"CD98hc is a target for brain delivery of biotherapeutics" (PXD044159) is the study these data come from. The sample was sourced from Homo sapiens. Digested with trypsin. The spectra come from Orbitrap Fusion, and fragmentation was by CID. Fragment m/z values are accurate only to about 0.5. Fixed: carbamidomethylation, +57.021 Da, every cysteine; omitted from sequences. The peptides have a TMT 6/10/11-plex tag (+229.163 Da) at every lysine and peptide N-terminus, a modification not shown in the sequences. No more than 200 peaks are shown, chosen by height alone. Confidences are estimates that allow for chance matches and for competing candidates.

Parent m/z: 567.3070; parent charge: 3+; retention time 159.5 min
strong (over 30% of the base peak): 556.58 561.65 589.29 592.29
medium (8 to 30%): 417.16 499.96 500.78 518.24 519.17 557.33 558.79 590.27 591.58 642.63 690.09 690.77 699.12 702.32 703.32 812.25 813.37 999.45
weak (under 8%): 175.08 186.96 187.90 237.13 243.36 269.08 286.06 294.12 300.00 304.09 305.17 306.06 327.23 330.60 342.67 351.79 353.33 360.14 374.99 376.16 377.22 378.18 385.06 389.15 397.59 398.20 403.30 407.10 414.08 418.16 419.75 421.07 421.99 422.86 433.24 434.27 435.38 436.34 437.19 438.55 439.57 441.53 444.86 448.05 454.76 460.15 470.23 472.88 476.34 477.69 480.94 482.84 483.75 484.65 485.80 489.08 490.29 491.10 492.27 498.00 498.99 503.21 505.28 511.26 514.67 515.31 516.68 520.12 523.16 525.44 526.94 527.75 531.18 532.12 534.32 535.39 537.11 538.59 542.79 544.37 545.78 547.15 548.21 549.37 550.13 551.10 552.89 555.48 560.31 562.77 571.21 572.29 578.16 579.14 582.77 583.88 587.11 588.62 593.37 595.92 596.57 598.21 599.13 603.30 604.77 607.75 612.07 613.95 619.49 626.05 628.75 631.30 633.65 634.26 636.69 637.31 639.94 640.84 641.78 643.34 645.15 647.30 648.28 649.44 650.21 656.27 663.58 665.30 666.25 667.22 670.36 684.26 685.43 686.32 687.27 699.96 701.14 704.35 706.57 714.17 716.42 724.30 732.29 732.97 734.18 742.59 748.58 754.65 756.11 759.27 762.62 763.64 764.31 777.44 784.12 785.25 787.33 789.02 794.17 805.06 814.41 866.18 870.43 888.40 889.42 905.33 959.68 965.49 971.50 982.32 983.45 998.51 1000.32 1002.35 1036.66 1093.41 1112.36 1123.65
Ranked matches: {"NAYSFWLATIER": "very strong"}
Monoisotopic mass: 1698.8932 Da | Precursor mass error: +3.5 ppm | Share of listed intensity explained: 46% | Bonds covered: 10 of 11 | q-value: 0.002 | Source protein: Collagen alpha-1(IV) chain (COL4A1, P02462) | Protein positions: 1627-1638 | Organism: Homo sapiens | Neutral mass: 1698.899 Da | Termini: one end was not made by the enzyme | Stretches of unproven order: N1-A2
Fragment matches:
mz,ion
175.08,y1
304.09,y2
417.16,y3
518.24,y4
589.29,y5
702.32,y6
888.40,y7
444.86,y7++
643.34,y10++
578.16,b3
665.30,b4
812.25,b5
998.51,b6
499.96,b6++
556.58,b7++
592.29,b8++
699.12,b10++
571.21,y5-H2O
342.67,y6-H2O++
560.31,b3-H2O
647.30,b4-H2O
690.09,b10-H2O++
519.17,y4 M+1
579.14,b3 M+1
648.28,b4-H2O M+1
666.25,b4 M+1